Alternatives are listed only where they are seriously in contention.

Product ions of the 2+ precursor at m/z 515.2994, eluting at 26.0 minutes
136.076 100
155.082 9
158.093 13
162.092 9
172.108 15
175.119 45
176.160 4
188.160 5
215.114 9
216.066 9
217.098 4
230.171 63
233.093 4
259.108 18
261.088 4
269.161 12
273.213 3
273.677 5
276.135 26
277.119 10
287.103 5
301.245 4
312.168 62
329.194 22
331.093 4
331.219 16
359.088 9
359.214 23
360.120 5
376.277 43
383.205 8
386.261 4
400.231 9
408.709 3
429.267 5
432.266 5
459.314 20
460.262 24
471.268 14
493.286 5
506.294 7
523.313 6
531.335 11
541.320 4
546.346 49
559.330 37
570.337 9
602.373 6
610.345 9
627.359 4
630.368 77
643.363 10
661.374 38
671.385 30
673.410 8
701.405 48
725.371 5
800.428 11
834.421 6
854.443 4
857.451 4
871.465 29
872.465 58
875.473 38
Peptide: [TMT6plex]-ETVAAPGR (firm)
Chemical formula: C41[13C]4H77N12[15N]O14 | Monoisotopic mass: 1028.5817 Da | Matched intensity: 48% | Source protein: Microtubule-associated protein 6 (Map6, Q7TSJ2) | Organism: Mus musculus | Order taken from the database: P6-G7
Assigned peaks: 175.119 (y1); 329.194 (y3); 400.231 (y4); 471.268 (y5); 570.337 (y6); 671.385 (y7); 359.214 (b1); 460.262 (b2); 559.330 (b3); 630.368 (b4); 701.405 (b5); 158.093 (y1-NH3); 215.114 (y2-NH3); 312.168 (y3-NH3); 383.205 (y4-NH3); 541.320 (b3-H2O); 331.219 (a1); 432.266 (a2); 531.335 (a3); 602.373 (a4); 673.410 (a5); 506.294 (p-H2O++); 155.082 (internal PG); 230.171 (tag ion)

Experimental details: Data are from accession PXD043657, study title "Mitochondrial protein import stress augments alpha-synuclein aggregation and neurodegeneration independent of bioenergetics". Origin (species): Mus musculus. Sample details: material: spinal cord, Triton X-100 insoluble fraction; extract: 0.5% Triton X-100 insoluble fraction. The enzyme used for digestion was trypsin. Measurements were performed with Orbitrap Fusion Lumos as the instrument.